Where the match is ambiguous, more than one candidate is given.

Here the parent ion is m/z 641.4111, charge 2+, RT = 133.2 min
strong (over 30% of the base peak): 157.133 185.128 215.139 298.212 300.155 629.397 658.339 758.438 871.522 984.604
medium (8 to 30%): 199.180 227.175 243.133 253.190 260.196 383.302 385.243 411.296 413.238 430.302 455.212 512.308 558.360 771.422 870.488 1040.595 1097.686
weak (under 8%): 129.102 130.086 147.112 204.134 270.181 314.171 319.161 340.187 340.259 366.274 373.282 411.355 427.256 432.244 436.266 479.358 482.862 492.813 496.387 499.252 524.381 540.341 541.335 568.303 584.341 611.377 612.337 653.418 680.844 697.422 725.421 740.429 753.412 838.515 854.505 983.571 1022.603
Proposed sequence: ALLLLEAQGLIK
Reliability: low
Competing matches: ALLLLEAQGLLK (low)
Interpreted peaks (first sequence): y8 (871.522) | b3 (298.212) | y7 (758.438) | b2 (185.128) | y9 (984.604) | int LE-CO (215.139) | y6 (629.397) | a2 (157.133) | b4 (411.296) | y10 (1097.686) | int LL-CO (199.180) | int LL (227.175) | y4 (430.302) | int LE (243.133) | a4 (383.302) | y5 (558.360) | y2 (260.196) | y7-H2O (740.429) | y1 (147.112) | int LLL (340.259) | y5-NH3 (541.335) | y10-H2O^2 (540.341) | y1-H2O (129.102) | y8^2 (436.266) | b5 (524.381) | y8-H2O^2 (427.256) | a5 (496.387) | y3 (373.282) | int LEA (314.171) | y1-NH3 (130.086) | y8-NH3 (854.505) | y9^2 (492.813) | b6 (653.418)

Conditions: The sample: material: cell lysate; treatment: vehicle (DMSO); time: 4 h. Peptides were produced with trypsin as the protease. MS instrument: Orbitrap Fusion.